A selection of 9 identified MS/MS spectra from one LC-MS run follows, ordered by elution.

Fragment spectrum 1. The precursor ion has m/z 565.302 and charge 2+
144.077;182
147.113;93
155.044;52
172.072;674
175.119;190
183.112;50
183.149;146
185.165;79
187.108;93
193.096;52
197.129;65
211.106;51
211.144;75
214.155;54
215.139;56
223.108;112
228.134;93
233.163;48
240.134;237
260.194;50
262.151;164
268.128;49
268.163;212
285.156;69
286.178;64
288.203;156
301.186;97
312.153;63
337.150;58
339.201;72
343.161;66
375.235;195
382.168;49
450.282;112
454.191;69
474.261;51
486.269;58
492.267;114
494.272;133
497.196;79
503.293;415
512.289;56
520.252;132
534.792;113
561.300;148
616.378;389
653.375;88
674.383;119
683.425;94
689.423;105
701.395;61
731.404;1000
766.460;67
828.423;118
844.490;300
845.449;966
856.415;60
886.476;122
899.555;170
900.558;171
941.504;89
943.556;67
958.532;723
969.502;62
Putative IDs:
1. (+43.01)-QINDIQLSR (prob. 0.99)
Calculated mass: 1128.5887 Da
Matched intensity: 56%
Bond coverage: 8 of 8
Protein match: Eukaryotic translation initiation factor 3 subunit I (EIF3I, Q13347)
Order not shown by the fragments: none
Peak assignments:
144.077;182 = a1
147.113;93 = unknown
155.044;52 = unknown
172.072;674 = b1
175.119;190 = y1
183.112;50 = unknown
183.149;146 = unknown
185.165;79 = unknown
187.108;93 = unknown
193.096;52 = unknown
197.129;65 = unknown
211.106;51 = unknown
211.144;75 = unknown
214.155;54 = unknown
215.139;56 = unknown
223.108;112 = unknown
228.134;93 = IN internal
233.163;48 = unknown
240.134;237 = unknown
260.194;50 = unknown
262.151;164 = y2
268.128;49 = b2-NH3
268.163;212 = unknown
285.156;69 = b2
286.178;64 = unknown
288.203;156 = unknown
301.186;97 = unknown
312.153;63 = unknown
337.150;58 = unknown
339.201;72 = unknown
343.161;66 = IND internal
375.235;195 = y3
382.168;49 = b3-NH3
450.282;112 = unknown
454.191;69 = unknown
474.261;51 = unknown
486.269;58 = y4-NH3
492.267;114 = unknown
494.272;133 = unknown
497.196;79 = b4-NH3
503.293;415 = y4
512.289;56 = unknown
520.252;132 = unknown
534.792;113 = unknown
561.300;148 = unknown
616.378;389 = y5
653.375;88 = unknown
674.383;119 = unknown
683.425;94 = unknown
689.423;105 = unknown
701.395;61 = unknown
731.404;1000 = y6
766.460;67 = unknown
828.423;118 = y7-NH3
844.490;300 = unknown
845.449;966 = y7
856.415;60 = unknown
886.476;122 = unknown
899.555;170 = unknown
900.558;171 = unknown
941.504;89 = y8-NH3
943.556;67 = unknown
958.532;723 = y8
969.502;62 = unknown

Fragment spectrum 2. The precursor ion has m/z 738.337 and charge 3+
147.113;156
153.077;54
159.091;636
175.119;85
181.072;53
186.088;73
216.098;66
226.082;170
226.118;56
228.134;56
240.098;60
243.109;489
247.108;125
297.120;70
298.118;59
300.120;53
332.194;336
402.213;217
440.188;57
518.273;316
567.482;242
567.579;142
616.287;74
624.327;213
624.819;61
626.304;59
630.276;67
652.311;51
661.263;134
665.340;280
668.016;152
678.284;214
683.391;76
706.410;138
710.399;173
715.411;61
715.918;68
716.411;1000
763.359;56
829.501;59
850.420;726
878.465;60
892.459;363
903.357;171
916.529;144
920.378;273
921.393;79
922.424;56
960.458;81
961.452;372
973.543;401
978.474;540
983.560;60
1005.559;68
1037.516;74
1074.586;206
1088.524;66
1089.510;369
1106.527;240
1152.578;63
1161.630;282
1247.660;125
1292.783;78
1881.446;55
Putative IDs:
1. NQSQGYNQWQQGQFWGQK at M+1 (prob. 0.90)
Calculated mass: 2210.9882 Da
Matched intensity: 49%
Bond coverage: 10 of 17
Protein match: Heterogeneous nuclear ribonucleoprotein U (HNRNPU, Q00839)
Order not shown by the fragments: N1-Q2, S3-Y6, N7-Q8, G12-Q13, G16-Q17
Peak assignments:
147.113;156 = y1
153.077;54 = unknown
159.091;636 = imm(W)
175.119;85 = unknown
181.072;53 = unknown
186.088;73 = QG internal
216.098;66 = QS internal
226.082;170 = b2-NH3
226.118;56 = unknown
228.134;56 = unknown
240.098;60 = unknown
243.109;489 = b2
247.108;125 = unknown
297.120;70 = unknown
298.118;59 = unknown
300.120;53 = unknown
332.194;336 = y3
402.213;217 = unknown
440.188;57 = b4-H2O
518.273;316 = y4
567.482;242 = unknown
567.579;142 = unknown
616.287;74 = unknown
624.327;213 = unknown
624.819;61 = unknown
626.304;59 = unknown
630.276;67 = unknown
652.311;51 = unknown
661.263;134 = b6-NH3
665.340;280 = y5
668.016;152 = unknown
678.284;214 = b6
683.391;76 = unknown
706.410;138 = unknown
710.399;173 = unknown
715.411;61 = unknown
715.918;68 = unknown
716.411;1000 = unknown
763.359;56 = unknown
829.501;59 = unknown
850.420;726 = y7
878.465;60 = unknown
892.459;363 = unknown
903.357;171 = b8-NH3
916.529;144 = unknown
920.378;273 = b8
921.393;79 = unknown
922.424;56 = unknown
960.458;81 = unknown
961.452;372 = y8-NH3
973.543;401 = unknown
978.474;540 = y8
983.560;60 = unknown
1005.559;68 = unknown
1037.516;74 = unknown
1074.586;206 = unknown
1088.524;66 = unknown
1089.510;369 = y9-NH3
1106.527;240 = y9
1152.578;63 = unknown
1161.630;282 = unknown
1247.660;125 = unknown
1292.783;78 = unknown
1881.446;55 = unknown

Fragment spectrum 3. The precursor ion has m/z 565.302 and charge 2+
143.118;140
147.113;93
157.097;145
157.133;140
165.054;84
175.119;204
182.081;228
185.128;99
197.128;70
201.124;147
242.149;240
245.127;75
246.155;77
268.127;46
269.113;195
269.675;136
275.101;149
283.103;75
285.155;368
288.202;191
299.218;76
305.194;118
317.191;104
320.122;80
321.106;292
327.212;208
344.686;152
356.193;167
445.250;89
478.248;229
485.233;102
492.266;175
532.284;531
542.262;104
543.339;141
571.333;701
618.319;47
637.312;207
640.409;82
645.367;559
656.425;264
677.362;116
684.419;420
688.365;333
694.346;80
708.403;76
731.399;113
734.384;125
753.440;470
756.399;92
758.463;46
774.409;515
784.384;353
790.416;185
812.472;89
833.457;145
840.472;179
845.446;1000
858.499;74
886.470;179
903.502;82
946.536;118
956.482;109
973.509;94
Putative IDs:
1. (+43.01)-LQAEISQAAR (prob. 0.99)
Calculated mass: 1128.5887 Da
Matched intensity: 36%
Bond coverage: 9 of 9
Protein match: U4/U6 small nuclear ribonucleoprotein Prp3 (PRPF3, O43395)
Order not shown by the fragments: none
Peak assignments:
143.118;140 = unknown
147.113;93 = unknown
157.097;145 = b1
157.133;140 = unknown
165.054;84 = unknown
175.119;204 = y1
182.081;228 = unknown
185.128;99 = unknown
197.128;70 = unknown
201.124;147 = unknown
242.149;240 = unknown
245.127;75 = unknown
246.155;77 = y2
268.127;46 = b2-NH3
269.113;195 = unknown
269.675;136 = unknown
275.101;149 = unknown
283.103;75 = unknown
285.155;368 = b2
288.202;191 = unknown
299.218;76 = unknown
305.194;118 = unknown
317.191;104 = y3
320.122;80 = unknown
321.106;292 = unknown
327.212;208 = unknown
344.686;152 = unknown
356.193;167 = b3
445.250;89 = y4
478.248;229 = y9-H2O 2+
485.233;102 = b4
492.266;175 = unknown
532.284;531 = y5
542.262;104 = unknown
543.339;141 = unknown
571.333;701 = unknown
618.319;47 = unknown
637.312;207 = unknown
640.409;82 = unknown
645.367;559 = y6
656.425;264 = unknown
677.362;116 = unknown
684.419;420 = unknown
688.365;333 = unknown
694.346;80 = unknown
708.403;76 = unknown
731.399;113 = unknown
734.384;125 = unknown
753.440;470 = unknown
756.399;92 = y7-H2O
758.463;46 = unknown
774.409;515 = y7
784.384;353 = unknown
790.416;185 = unknown
812.472;89 = unknown
833.457;145 = unknown
840.472;179 = unknown
845.446;1000 = y8
858.499;74 = unknown
886.470;179 = unknown
903.502;82 = unknown
946.536;118 = unknown
956.482;109 = y9-NH3
973.509;94 = y9

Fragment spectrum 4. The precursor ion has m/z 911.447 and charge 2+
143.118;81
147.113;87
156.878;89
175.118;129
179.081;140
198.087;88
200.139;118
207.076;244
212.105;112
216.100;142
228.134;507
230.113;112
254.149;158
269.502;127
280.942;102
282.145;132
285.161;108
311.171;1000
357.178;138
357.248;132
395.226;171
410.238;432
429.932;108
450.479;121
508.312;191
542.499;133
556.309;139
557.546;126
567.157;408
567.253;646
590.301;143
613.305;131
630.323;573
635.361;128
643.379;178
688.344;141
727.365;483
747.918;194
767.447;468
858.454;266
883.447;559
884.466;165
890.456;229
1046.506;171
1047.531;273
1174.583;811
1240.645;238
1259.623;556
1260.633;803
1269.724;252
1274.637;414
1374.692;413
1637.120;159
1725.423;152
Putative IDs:
1. (+43.01)-YLQTVQYGVHGNFPR (prob. 0.90)
Calculated mass: 1820.8958 Da
Matched intensity: 26%
Bond coverage: 8 of 14
Protein match: Helicase-like transcription factor (HLTF, Q14527)
Order not shown by the fragments: L2-Q3, T4-V5, G8-V9, G11-P14
Peak assignments:
143.118;81 = unknown
147.113;87 = unknown
156.878;89 = unknown
175.118;129 = y1
179.081;140 = a1
198.087;88 = unknown
200.139;118 = unknown
207.076;244 = b1
212.105;112 = unknown
216.100;142 = unknown
228.134;507 = unknown
230.113;112 = unknown
254.149;158 = unknown
269.502;127 = unknown
280.942;102 = unknown
282.145;132 = unknown
285.161;108 = unknown
311.171;1000 = unknown
357.178;138 = unknown
357.248;132 = unknown
395.226;171 = unknown
410.238;432 = unknown
429.932;108 = unknown
450.479;121 = unknown
508.312;191 = unknown
542.499;133 = unknown
556.309;139 = unknown
557.546;126 = unknown
567.157;408 = unknown
567.253;646 = unknown
590.301;143 = y5
613.305;131 = unknown
630.323;573 = b5-H2O
635.361;128 = unknown
643.379;178 = unknown
688.344;141 = unknown
727.365;483 = y6
747.918;194 = unknown
767.447;468 = unknown
858.454;266 = unknown
883.447;559 = y8
884.466;165 = unknown
890.456;229 = unknown
1046.506;171 = y9
1047.531;273 = unknown
1174.583;811 = y10
1240.645;238 = unknown
1259.623;556 = unknown
1260.633;803 = unknown
1269.724;252 = unknown
1274.637;414 = unknown
1374.692;413 = y12
1637.120;159 = unknown
1725.423;152 = unknown

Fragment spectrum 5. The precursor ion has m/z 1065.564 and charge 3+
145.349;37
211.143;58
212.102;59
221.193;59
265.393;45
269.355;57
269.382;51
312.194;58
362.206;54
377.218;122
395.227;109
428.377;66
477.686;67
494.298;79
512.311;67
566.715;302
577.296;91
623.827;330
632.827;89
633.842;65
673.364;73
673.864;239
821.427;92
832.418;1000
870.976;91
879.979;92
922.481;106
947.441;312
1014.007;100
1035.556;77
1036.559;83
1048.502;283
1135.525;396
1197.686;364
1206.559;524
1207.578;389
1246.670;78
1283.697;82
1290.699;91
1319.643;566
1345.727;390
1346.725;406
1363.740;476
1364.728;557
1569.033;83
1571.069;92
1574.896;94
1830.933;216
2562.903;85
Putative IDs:
1. NQQLHTVTLQTVPLTTVIASTDPSAGTGSQK at M+1 (prob. 0.90)
Calculated mass: 3192.6626 Da
Matched intensity: 66%
Bond coverage: 13 of 30
Protein match: ETS-related transcription factor Elf-1 (ELF1, P32519)
Order not shown by the fragments: N1-V7, Q10-T11, P13-V17, P23-A25, G26-G28, S29-K31
Peak assignments:
145.349;37 = unknown
211.143;58 = PL internal
212.102;59 = unknown
221.193;59 = unknown
265.393;45 = unknown
269.355;57 = unknown
269.382;51 = unknown
312.194;58 = PLT internal
362.206;54 = y3
377.218;122 = unknown
395.227;109 = unknown
428.377;66 = unknown
477.686;67 = unknown
494.298;79 = unknown
512.311;67 = PLTTV internal
566.715;302 = unknown
577.296;91 = y6
623.827;330 = b11-H2O 2+
632.827;89 = b11 2+
633.842;65 = unknown
673.364;73 = b12-H2O 2+
673.864;239 = b12-NH3 2+
821.427;92 = b7
832.418;1000 = y9
870.976;91 = unknown
879.979;92 = b16-NH3 2+
922.481;106 = b8
947.441;312 = y10
1014.007;100 = unknown
1035.556;77 = b9
1036.559;83 = b9 13C
1048.502;283 = y11
1135.525;396 = y12
1197.686;364 = unknown
1206.559;524 = y13
1207.578;389 = unknown
1246.670;78 = b11-H2O
1283.697;82 = unknown
1290.699;91 = unknown
1319.643;566 = y14
1345.727;390 = b12-H2O
1346.725;406 = b12-NH3
1363.740;476 = b12
1364.728;557 = unknown
1569.033;83 = unknown
1571.069;92 = unknown
1574.896;94 = unknown
1830.933;216 = y19
2562.903;85 = unknown

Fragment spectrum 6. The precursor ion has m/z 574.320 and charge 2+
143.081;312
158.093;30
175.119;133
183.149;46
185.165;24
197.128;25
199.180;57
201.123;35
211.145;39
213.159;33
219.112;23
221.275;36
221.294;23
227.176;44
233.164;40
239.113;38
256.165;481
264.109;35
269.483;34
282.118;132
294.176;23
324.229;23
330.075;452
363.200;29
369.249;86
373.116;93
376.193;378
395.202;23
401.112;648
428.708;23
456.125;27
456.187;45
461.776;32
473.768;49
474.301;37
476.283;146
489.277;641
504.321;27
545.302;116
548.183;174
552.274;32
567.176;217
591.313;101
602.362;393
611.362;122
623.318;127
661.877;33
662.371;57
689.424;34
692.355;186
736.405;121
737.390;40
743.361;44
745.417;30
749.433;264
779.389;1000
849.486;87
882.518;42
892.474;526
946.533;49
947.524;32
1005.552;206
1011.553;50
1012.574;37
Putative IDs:
1. (+43.01)-VLISTDLTSR (prob. 0.99)
Calculated mass: 1146.6245 Da
Matched intensity: 38%
Bond coverage: 8 of 9
Protein match: Probable ATP-dependent RNA helicase DDX20 (DDX20, Q9UHI6)
Order not shown by the fragments: T8-S9
Peak assignments:
143.081;312 = b1
158.093;30 = y1-NH3
175.119;133 = y1
183.149;46 = unknown
185.165;24 = unknown
197.128;25 = unknown
199.180;57 = unknown
201.123;35 = unknown
211.145;39 = unknown
213.159;33 = unknown
219.112;23 = unknown
221.275;36 = unknown
221.294;23 = unknown
227.176;44 = unknown
233.164;40 = unknown
239.113;38 = unknown
256.165;481 = b2
264.109;35 = unknown
269.483;34 = unknown
282.118;132 = unknown
294.176;23 = unknown
324.229;23 = unknown
330.075;452 = unknown
363.200;29 = y3
369.249;86 = b3
373.116;93 = unknown
376.193;378 = unknown
395.202;23 = unknown
401.112;648 = unknown
428.708;23 = unknown
456.125;27 = unknown
456.187;45 = unknown
461.776;32 = unknown
473.768;49 = unknown
474.301;37 = unknown
476.283;146 = y4
489.277;641 = unknown
504.321;27 = unknown
545.302;116 = unknown
548.183;174 = unknown
552.274;32 = unknown
567.176;217 = unknown
591.313;101 = y5
602.362;393 = unknown
611.362;122 = unknown
623.318;127 = unknown
661.877;33 = unknown
662.371;57 = unknown
689.424;34 = unknown
692.355;186 = y6
736.405;121 = unknown
737.390;40 = unknown
743.361;44 = unknown
745.417;30 = unknown
749.433;264 = unknown
779.389;1000 = y7
849.486;87 = unknown
882.518;42 = unknown
892.474;526 = y8
946.533;49 = unknown
947.524;32 = unknown
1005.552;206 = y9
1011.553;50 = unknown
1012.574;37 = unknown

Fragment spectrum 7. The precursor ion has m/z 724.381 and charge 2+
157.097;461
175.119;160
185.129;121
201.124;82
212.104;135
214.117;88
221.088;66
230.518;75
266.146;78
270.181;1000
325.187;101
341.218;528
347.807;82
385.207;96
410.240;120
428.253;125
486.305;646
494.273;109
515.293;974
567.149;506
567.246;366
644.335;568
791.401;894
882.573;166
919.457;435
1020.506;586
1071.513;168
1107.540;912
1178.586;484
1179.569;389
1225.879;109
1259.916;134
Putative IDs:
1. (+43.01)-ILASTQFEPTAAR (prob. 0.99)
Calculated mass: 1446.7467 Da
Matched intensity: 68%
Bond coverage: 9 of 12
Protein match: Endoplasmic reticulum aminopeptidase 1 (ERAP1, Q9NZ08)
Order not shown by the fragments: P9-A12
Peak assignments:
157.097;461 = b1
175.119;160 = y1
185.129;121 = LA internal
201.124;82 = unknown
212.104;135 = unknown
214.117;88 = unknown
221.088;66 = unknown
230.518;75 = unknown
266.146;78 = unknown
270.181;1000 = b2
325.187;101 = unknown
341.218;528 = b3
347.807;82 = unknown
385.207;96 = unknown
410.240;120 = b4-H2O
428.253;125 = b4
486.305;646 = unknown
494.273;109 = unknown
515.293;974 = y5
567.149;506 = unknown
567.246;366 = unknown
644.335;568 = y6
791.401;894 = y7
882.573;166 = unknown
919.457;435 = y8
1020.506;586 = y9
1071.513;168 = unknown
1107.540;912 = y10
1178.586;484 = y11
1179.569;389 = unknown
1225.879;109 = unknown
1259.916;134 = unknown

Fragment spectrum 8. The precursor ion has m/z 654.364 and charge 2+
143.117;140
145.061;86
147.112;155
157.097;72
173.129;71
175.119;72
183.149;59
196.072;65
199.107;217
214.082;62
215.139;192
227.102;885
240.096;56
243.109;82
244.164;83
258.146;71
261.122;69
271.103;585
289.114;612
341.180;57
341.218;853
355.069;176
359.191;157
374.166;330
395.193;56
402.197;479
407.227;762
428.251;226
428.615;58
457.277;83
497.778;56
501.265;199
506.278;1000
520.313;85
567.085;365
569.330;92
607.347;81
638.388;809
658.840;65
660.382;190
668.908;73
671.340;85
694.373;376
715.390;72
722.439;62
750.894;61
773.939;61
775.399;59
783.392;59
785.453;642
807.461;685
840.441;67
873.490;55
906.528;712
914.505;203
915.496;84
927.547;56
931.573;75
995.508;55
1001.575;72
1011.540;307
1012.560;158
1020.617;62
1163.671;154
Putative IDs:
1. (+43.01)-TSGIVLSSLPYK (prob. 0.99)
Calculated mass: 1306.7133 Da
Matched intensity: 37%
Bond coverage: 9 of 11
Protein match: Dedicator of cytokinesis protein 8 (DOCK8, Q8NF50)
Order not shown by the fragments: S2-G3, P10-Y11
Peak assignments:
143.117;140 = unknown
145.061;86 = b1
147.112;155 = y1
157.097;72 = unknown
173.129;71 = unknown
175.119;72 = unknown
183.149;59 = unknown
196.072;65 = unknown
199.107;217 = unknown
214.082;62 = b2-H2O
215.139;192 = unknown
227.102;885 = unknown
240.096;56 = unknown
243.109;82 = unknown
244.164;83 = unknown
258.146;71 = SGI internal
261.122;69 = a3
271.103;585 = b3-H2O
289.114;612 = b3
341.180;57 = unknown
341.218;853 = unknown
355.069;176 = unknown
359.191;157 = unknown
374.166;330 = unknown
395.193;56 = unknown
402.197;479 = b4
407.227;762 = y3
428.251;226 = unknown
428.615;58 = unknown
457.277;83 = unknown
497.778;56 = unknown
501.265;199 = b5
506.278;1000 = unknown
520.313;85 = y4
567.085;365 = unknown
569.330;92 = unknown
607.347;81 = y5
638.388;809 = unknown
658.840;65 = unknown
660.382;190 = unknown
668.908;73 = unknown
671.340;85 = unknown
694.373;376 = y6
715.390;72 = unknown
722.439;62 = unknown
750.894;61 = unknown
773.939;61 = unknown
775.399;59 = unknown
783.392;59 = unknown
785.453;642 = unknown
807.461;685 = y7
840.441;67 = unknown
873.490;55 = unknown
906.528;712 = y8
914.505;203 = unknown
915.496;84 = unknown
927.547;56 = unknown
931.573;75 = unknown
995.508;55 = unknown
1001.575;72 = unknown
1011.540;307 = unknown
1012.560;158 = unknown
1020.617;62 = unknown
1163.671;154 = y11

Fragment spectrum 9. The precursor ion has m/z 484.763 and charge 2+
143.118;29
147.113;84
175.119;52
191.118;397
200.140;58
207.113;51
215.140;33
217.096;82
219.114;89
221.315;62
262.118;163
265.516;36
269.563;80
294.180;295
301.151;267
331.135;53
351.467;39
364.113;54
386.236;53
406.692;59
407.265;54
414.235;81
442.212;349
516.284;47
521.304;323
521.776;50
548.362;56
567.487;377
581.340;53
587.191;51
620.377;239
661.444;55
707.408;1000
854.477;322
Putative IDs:
1. (+43.01)-AFSVNIFK (prob. 0.99)
Calculated mass: 967.5127 Da
Matched intensity: 56%
Bond coverage: 7 of 7
Protein match: Lysosome-associated membrane glycoprotein 1 (LAMP1, P11279)
Order not shown by the fragments: none
Peak assignments:
143.118;29 = unknown
147.113;84 = y1
175.119;52 = unknown
191.118;397 = unknown
200.140;58 = unknown
207.113;51 = unknown
215.140;33 = unknown
217.096;82 = unknown
219.114;89 = unknown
221.315;62 = unknown
262.118;163 = b2
265.516;36 = unknown
269.563;80 = unknown
294.180;295 = y2
301.151;267 = SVN internal
331.135;53 = unknown
351.467;39 = unknown
364.113;54 = unknown
386.236;53 = unknown
406.692;59 = unknown
407.265;54 = y3
414.235;81 = SVNI internal
442.212;349 = unknown
516.284;47 = unknown
521.304;323 = y4
521.776;50 = unknown
548.362;56 = unknown
567.487;377 = unknown
581.340;53 = unknown
587.191;51 = unknown
620.377;239 = y5
661.444;55 = unknown
707.408;1000 = y6
854.477;322 = y7

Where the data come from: Sampled organism(s): Homo sapiens. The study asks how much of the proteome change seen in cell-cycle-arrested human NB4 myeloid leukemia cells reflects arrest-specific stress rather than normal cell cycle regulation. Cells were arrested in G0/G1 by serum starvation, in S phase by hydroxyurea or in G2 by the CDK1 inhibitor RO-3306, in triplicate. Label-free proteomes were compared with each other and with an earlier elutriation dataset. The sample was digested using trypsin. MS2 fragmentation method: HCD.